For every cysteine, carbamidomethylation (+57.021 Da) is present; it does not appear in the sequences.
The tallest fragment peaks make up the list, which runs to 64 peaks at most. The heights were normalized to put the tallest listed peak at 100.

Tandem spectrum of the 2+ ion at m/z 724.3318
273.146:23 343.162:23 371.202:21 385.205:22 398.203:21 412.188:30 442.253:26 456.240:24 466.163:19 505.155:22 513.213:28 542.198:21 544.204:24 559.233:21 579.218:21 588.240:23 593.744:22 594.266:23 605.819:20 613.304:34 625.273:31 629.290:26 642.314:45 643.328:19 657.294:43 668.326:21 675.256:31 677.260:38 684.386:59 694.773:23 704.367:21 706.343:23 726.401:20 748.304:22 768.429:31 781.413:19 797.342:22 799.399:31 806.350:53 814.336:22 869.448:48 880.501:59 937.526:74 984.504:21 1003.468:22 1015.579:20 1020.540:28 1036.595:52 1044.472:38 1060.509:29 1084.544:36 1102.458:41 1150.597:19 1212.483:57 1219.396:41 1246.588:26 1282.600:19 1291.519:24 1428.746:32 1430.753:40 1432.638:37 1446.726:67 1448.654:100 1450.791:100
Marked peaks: 579.22 y5; 806.35 y7 +QV; 385.21 b4; 456.24 b5 +A; 642.31 b6 +W; 869.45 b8 +QV; 1282.60 b12-H2O
Leading candidate: IAEAAWQVNESTE 0.60
Measured neutral mass: 1446.649 Da

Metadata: Digestion of the proteins employed trypsin. Spectra from timsTOF Pro.